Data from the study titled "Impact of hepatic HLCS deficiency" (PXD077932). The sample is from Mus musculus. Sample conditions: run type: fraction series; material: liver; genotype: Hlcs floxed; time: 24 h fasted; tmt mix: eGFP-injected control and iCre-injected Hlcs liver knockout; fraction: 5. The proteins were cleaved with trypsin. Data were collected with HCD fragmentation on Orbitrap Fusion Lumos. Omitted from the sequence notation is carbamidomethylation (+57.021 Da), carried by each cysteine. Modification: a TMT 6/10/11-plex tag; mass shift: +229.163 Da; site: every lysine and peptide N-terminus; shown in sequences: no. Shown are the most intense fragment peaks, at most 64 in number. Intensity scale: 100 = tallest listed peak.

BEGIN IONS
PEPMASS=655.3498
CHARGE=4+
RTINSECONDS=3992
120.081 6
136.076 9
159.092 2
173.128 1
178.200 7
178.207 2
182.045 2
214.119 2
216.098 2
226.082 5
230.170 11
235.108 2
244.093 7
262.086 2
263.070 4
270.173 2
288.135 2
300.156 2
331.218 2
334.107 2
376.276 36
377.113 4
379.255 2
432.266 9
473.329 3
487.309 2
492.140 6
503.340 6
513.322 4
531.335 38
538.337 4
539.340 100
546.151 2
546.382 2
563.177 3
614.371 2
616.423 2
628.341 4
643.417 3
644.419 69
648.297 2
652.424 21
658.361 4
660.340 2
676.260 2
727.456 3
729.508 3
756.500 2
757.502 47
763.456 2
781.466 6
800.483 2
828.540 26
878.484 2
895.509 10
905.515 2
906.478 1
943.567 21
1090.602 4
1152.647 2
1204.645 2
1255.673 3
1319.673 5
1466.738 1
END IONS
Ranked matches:
1) TTVLLADM(ox)NDFGTVNEIYK | 0.99
Modified residues: oxidation on M8
Monoisotopic mass: 2617.3715 Da
Precursor error: -0.5 ppm
Bond coverage: 16 of 18
Species: Mus musculus
Order not shown by the fragments: G12-V14
Peak labels: y2+ = 539.340 | b4+ = 644.419 | b5+ = 757.502 | b3+ = 531.335 | y1+ = 376.276 | b6+ = 828.540 | y3+ = 652.424 | b7+ = 943.567 | whole tag = 230.170 | y5+ = 895.509 | b2+ = 432.266 | imm. Y = 136.076 | int NE = 244.093 | y4+ = 781.466 | int DM(ox)ND = 492.140 | a3+ = 503.340 | imm. F = 120.081 | int NE-H2O = 226.082 | b10+ = 1319.673 | b8+ = 1090.602 | int DM(ox) = 263.070 | b3-H2O+ = 513.322 | int DM(ox)N = 377.113 | b10-CH4SO+ = 1255.673 | a5+ = 729.508 | int NE-CO = 216.098 | a4+ = 616.423 | int VN = 214.119 | b1+ = 331.218 | int ADM(ox) = 334.107 | y4-H2O+ = 763.456 | y8+ = 1152.647 | int M(ox)N = 262.086 | int LAD = 300.156 | b9+ = 1204.645 | y2++ = 270.173 | y5-NH3+ = 878.484 | b11+ = 1466.738